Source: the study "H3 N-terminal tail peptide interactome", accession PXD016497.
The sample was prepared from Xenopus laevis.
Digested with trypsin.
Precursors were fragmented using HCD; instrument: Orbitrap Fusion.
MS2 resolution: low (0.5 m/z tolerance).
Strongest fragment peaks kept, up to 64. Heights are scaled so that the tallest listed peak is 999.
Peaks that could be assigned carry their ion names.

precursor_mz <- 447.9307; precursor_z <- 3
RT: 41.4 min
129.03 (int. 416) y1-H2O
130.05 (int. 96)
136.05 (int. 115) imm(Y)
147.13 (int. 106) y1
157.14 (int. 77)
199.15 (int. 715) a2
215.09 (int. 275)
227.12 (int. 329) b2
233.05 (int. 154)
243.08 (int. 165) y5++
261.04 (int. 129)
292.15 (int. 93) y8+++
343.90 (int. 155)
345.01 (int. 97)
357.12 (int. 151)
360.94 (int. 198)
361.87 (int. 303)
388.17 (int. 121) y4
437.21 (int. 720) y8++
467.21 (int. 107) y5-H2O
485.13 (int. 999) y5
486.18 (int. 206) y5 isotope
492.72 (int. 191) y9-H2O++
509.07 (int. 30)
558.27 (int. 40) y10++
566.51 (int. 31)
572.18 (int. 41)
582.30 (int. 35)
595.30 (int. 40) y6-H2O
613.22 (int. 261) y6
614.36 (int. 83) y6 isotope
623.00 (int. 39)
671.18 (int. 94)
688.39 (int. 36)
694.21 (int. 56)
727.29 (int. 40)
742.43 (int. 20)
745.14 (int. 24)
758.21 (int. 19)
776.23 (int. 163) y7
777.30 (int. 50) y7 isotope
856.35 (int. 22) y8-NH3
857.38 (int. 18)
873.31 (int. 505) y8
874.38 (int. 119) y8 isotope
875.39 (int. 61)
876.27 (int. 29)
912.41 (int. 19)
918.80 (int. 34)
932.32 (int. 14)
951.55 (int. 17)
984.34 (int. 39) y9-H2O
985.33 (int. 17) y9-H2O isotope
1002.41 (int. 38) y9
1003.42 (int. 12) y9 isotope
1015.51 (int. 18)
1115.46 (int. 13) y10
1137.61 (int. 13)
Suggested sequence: LLLEPYKPPSGK (confident, 99%)
Modifications: none
Molecular formula: C64H104N14O17
Bonds covered: 8 of 11
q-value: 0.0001
Order not shown by the fragments: P9-G11